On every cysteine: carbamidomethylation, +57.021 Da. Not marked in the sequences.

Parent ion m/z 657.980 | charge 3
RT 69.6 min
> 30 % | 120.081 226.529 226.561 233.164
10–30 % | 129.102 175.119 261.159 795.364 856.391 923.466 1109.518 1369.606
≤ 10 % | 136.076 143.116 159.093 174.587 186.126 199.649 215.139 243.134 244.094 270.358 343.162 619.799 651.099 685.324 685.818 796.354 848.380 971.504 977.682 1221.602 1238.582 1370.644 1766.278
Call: FLENVMEWKEEYQAR
Match confidence: very high
Molecular formula: C89H130N22O27S | Monoisotopic mass: 1970.9196 Da | Explained intensity: 52% | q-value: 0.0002 | Order not fixed by the main ion series: F1-L2, E3-V5, E10-A14
Explained peaks:
  120.081 immonium F
  136.076 immonium Y
  159.093 immonium W
  175.119 y1
  215.139 internal-LE-CO
  233.164 a2
  243.134 internal-LE
  244.094 internal-EN
  261.159 b2
  343.162 internal-ENV
  619.799 y9++
  685.324 y10++
  795.364 y6
  856.391 y13++
  923.466 y7
  1109.518 y8
  1238.582 y9
  1369.606 y10

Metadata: The sample was taken from Fomitopsis pinicola. Cleaved with trypsin. MS used: Orbitrap Exploris 480.